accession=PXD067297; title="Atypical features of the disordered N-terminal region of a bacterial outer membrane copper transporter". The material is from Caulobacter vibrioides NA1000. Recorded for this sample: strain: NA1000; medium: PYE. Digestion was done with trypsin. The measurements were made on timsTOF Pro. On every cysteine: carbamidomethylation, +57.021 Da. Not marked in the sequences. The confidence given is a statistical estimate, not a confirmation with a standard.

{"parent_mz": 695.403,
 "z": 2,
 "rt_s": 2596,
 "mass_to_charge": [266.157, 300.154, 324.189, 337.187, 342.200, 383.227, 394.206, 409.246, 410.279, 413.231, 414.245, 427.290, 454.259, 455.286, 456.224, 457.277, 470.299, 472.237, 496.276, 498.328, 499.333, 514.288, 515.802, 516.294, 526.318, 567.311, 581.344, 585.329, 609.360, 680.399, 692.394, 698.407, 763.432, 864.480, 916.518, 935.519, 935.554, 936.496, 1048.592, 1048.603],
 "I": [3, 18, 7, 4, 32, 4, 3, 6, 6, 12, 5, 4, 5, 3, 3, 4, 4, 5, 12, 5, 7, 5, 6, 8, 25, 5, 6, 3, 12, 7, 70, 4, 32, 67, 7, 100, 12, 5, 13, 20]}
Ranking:
#1 LDLIATAPSVVYK	99%
PTMs: none | Molecular formula: C65H108N14O19 | Monoisotopic mass: 1388.7915 Da | Share of listed intensity explained: 75% | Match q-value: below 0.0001 | Protein's organism: Caulobacter vibrioides | Neutral mass: 1388.791 Da | Cleavage: one end was not made by the enzyme
Marked peaks: 409.246 is y3; 692.394 is y6; 763.432 is y7; 864.480 is y8; 935.519 is y9; 1048.603 is y10; 581.344 is y11^2+; 342.200 is b3; 455.286 is b4; 526.318 is b5; 698.407 is b7; 515.802 is y10-H2O^2+; 516.294 is y10-NH3^2+; 324.189 is b3-H2O; 609.360 is b6-H2O; 680.399 is b7-H2O; 427.290 is a4; 498.328 is a5; 383.227 is internal PSVV